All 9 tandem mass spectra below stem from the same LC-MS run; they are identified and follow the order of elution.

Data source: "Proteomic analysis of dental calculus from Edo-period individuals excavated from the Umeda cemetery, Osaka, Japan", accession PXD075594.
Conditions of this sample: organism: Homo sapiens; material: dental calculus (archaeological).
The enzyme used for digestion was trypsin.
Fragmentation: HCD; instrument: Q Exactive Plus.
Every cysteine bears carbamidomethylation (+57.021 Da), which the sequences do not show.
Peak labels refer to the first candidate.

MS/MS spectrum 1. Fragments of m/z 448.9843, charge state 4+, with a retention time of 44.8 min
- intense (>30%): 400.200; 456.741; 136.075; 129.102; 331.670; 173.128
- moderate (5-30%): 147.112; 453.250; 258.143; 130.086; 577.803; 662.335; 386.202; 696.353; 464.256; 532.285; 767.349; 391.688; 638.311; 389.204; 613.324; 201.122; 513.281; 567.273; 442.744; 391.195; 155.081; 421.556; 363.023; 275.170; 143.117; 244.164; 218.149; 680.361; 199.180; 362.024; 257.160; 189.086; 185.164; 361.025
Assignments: 129.102 y1-H2O, 130.086 y1-NH3, 136.075 imm(Y), 147.112 y1, 257.160 y2-H2O, 258.143 y2-NH3, 275.170 y2, 331.670 b5^2, 386.202 y3-H2O, 391.195 b6-H2O^2, 391.688 b6-NH3^2, 400.200 b6^2, 456.741 b7^2, 513.281 b8^2, 567.273 y4, 577.803 b9^2, 613.324 b10^2, 638.311 y5, 662.335 b5, 767.349 y6
Ranking:
* RYRADHLLEAYEQK picked at isotope +1 (99%)
Formula: C79H122N24O24
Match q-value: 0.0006
Stretches of unproven order: R1-D5, Y11-E12

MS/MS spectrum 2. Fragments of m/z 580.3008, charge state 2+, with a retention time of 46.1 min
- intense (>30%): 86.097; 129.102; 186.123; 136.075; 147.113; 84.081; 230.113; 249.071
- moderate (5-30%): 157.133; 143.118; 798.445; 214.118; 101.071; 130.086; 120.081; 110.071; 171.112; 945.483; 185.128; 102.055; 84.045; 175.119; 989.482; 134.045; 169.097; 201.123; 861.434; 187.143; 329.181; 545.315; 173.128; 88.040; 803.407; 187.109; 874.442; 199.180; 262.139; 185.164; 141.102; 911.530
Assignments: 84.081 imm(K-NH3), 86.097 imm(L/I), 129.102 y1-H2O, 130.086 y1-NH3, 147.113 y1, 186.123 a2, 214.118 b2, 545.315 y5, 803.407 y8, 874.442 y9, 945.483 y10
Ranking:
* NVAAGSNPMGIK picked at isotope +1 (90%)
Formula: C48H83N15O16S
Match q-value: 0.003
Stretches of unproven order: N1-V2, G5-N7, P8-I11

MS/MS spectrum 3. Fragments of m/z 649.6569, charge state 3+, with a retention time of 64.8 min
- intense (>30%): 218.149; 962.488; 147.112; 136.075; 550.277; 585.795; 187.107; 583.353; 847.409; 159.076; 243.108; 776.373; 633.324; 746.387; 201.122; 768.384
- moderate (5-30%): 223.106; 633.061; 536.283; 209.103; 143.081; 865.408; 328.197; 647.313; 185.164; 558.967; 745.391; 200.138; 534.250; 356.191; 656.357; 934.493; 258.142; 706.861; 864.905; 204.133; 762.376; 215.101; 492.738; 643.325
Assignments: 136.075 imm(Y), 147.112 y1, 200.138 y2-H2O, 201.122 y2-NH3, 209.103 int. HA, 218.149 y2, 492.738 y10^2, 534.250 y6, 550.277 b9^2, 583.353 b5, 585.795 b10^2, 706.861 b12^2, 776.373 y8, 847.409 y9, 864.905 b16^2, 865.408 b16^2+i, 934.493 a8, 962.488 b8
Ranking:
* VRVLDYSEHALESGGDAK picked at isotope +1 (90%)
Formula: C83H132N24O30
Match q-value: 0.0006
Stretches of unproven order: V1-D5, Y6-E8, L11-E12, S13-D16

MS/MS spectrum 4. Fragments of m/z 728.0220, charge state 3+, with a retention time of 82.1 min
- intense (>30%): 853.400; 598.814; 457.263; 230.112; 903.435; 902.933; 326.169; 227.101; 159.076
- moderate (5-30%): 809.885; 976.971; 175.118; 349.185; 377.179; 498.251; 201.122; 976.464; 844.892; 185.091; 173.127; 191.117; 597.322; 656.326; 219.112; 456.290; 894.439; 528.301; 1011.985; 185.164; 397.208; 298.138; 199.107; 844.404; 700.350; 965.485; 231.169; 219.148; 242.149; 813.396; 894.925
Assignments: 159.076 b2, 175.118 y1, 191.117 int. AF-CO, 219.112 int. AF, 230.112 b3, 349.185 a4, 377.179 b4, 456.290 int. IRSV, 498.251 y3, 598.814 y10^2, 656.326 y11^2, 809.885 y14^2, 813.396 y6, 844.892 y15-NH3^2, 853.400 y15^2, 902.933 y16^2, 903.435 y16^2+i, 976.464 y17^2, 976.971 y17^2+i, 1011.985 y18^2
Ranking:
* SAAFVSYGSDGGIRSVEHWR picked at isotope +1 (98%)
Formula: C96H141N29O30
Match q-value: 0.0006
Stretches of unproven order: S1-A2, Y7-S9, G11-R14, S15-E17, H18-W19

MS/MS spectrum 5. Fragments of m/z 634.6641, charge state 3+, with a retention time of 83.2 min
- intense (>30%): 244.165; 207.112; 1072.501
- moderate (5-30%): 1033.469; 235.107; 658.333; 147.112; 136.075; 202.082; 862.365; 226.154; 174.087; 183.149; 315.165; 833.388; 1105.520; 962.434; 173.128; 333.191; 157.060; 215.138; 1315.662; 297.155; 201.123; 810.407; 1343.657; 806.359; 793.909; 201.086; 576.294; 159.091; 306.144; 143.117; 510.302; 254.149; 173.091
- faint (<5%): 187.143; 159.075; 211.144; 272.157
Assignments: 147.112 y1, 174.087 a2, 202.082 b2, 226.154 y2-H2O, 244.165 y2, 254.149 int. LTG-H2O, 272.157 int. LTG, 297.155 b3-H2O, 315.165 b3, 510.302 int. PIGGGK, 658.333 y14^2, 793.909 y17^2, 806.359 y8, 1105.520 y12, 1315.662 y14
Ranking:
* NSLTGLPIGGGKGGADFDPK picked at isotope +1 (90%)
Formula: C83H133N23O28
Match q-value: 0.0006
Stretches of unproven order: N1-S2, T4-L6, P7-I8, G9-K12, G13-D18

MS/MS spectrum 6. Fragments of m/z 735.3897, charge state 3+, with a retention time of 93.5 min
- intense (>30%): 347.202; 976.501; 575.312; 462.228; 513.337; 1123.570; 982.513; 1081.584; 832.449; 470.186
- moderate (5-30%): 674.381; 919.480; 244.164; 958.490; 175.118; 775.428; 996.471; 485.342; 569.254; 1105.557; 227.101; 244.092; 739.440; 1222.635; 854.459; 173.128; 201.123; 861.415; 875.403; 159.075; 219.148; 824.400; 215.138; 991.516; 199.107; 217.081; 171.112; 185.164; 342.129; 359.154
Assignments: 159.075 int. TG, 171.112 int. GL, 173.128 int. TV-CO, 175.118 y1, 199.107 int. PE-CO, 201.123 int. TV, 215.138 int. IT, 217.081 int. DT, 227.101 int. PE, 244.092 int. N[+0.9840]Q, 342.129 int. PEN[+0.9840], 347.202 y3, 462.228 y4, 470.186 int. PEN[+0.9840]Q, 485.342 a5, 513.337 b5, 569.254 int. PEN[+0.9840]QV, 575.312 y5, 674.381 y6, 775.428 y7, 832.449 y8, 854.459 b8, 919.480 y9, 958.490 y10-H2O, 976.501 y10, 982.513 b9, 1081.584 b10, 1105.557 y11-H2O, 1123.570 y11, 1222.635 y12
Ranking:
* KITGLPEN[+0.9840]QVFGSGTVLDTAR (95%)
Formula: C96H158N26O33
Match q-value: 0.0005
Stretches of unproven order: K1-L5, P6-N8, T19-A20

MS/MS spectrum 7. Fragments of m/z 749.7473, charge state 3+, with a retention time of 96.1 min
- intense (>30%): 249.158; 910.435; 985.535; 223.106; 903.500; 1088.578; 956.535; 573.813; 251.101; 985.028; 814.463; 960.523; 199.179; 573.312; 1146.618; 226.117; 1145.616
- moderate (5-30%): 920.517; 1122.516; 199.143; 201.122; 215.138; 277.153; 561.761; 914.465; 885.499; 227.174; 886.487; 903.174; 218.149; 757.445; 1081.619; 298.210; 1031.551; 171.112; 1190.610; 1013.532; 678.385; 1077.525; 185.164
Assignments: 201.122 y2-NH3, 218.149 y2, 226.117 int. AGP, 249.158 a2, 277.153 b2, 757.445 y7, 814.463 y8, 885.499 y9, 956.535 y10, 985.028 y20^2, 985.535 y20^2+i, 1077.525 b10, 1190.610 b11
Ranking:
* YLGSEGIRSNLVAAGPIDTIAK picked at isotope +2 (90%)
Formula: C99H165N27O32
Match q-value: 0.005
Stretches of unproven order: Y1-L2, G3-N10, P16-I20, A21-K22

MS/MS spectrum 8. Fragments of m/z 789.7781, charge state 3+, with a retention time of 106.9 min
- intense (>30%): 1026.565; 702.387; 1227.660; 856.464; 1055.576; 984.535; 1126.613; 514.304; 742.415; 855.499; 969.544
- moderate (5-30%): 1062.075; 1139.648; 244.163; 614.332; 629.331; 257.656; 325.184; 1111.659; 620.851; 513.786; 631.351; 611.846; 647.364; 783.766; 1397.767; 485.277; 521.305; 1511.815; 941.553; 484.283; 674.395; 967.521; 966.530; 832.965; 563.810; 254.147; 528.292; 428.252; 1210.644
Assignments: 244.163 y2, 257.656 y4^2, 325.184 int. PGLG, 428.252 y7^2, 484.283 b4, 485.277 b9^2, 513.786 b10^2, 514.304 y4, 528.292 y9^2, 563.810 y10^2, 611.846 b12-H2O^2, 614.332 y11^2, 620.851 b12^2, 629.331 y5, 631.351 b5, 647.364 b13-H2O^2, 674.395 a6, 702.387 b6, 742.415 y6, 783.766 parent-NH3^3, 832.965 y16^2, 855.499 y7, 856.464 b8, 941.553 a9, 966.530 y8-H2O, 967.521 y8-NH3, 969.544 b9, 984.535 y8, 1026.565 b10, 1055.576 y9, 1062.075 b20^2, 1111.659 a11, 1126.613 y10, 1139.648 b11, 1210.644 y11-NH3, 1227.660 y11, 1397.767 y13, 1511.815 b15
Ranking:
* RVVEFAPGLGITAAEILDRNPK picked at isotope +1 (99%)
Formula: C106H176N30O31
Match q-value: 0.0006
Stretches of unproven order: R1-E4, P7-G8, R19-N20, P21-K22

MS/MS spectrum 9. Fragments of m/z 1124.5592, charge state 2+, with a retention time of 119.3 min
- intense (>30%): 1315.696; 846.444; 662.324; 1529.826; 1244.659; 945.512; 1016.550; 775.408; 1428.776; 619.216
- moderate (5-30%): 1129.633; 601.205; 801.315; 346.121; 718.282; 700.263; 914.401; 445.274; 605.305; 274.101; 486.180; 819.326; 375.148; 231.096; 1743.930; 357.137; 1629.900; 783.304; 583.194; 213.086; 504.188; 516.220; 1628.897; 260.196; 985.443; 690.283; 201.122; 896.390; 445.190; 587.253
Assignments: 201.122 int. VT, 213.086 int. ET-H2O, 231.096 int. ET, 260.196 y2, 274.101 b3, 346.121 int. TED, 357.137 b4-H2O, 375.148 b4, 445.190 int. TEDV, 445.274 y4, 486.180 b5-H2O, 504.188 b5, 601.205 b6-H2O, 605.305 y5, 619.216 b6, 662.324 y6, 718.282 b7, 775.408 y7, 801.315 b8-H2O, 819.326 b8, 846.444 y8, 914.401 b9-H2O, 945.512 y9, 985.443 b10-H2O, 1016.550 y10, 1129.633 y11, 1244.659 y12, 1315.696 y13, 1428.776 y14, 1529.826 y15, 1628.897 y16, 1629.900 y16+i, 1743.930 y17
Ranking:
* SGETEDVTIADLAVALGCGQIK picked at isotope +1 (99%)
Formula: C94H159N25O36S
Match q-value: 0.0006
Stretches of unproven order: S1-E3, G19-Q20, I21-K22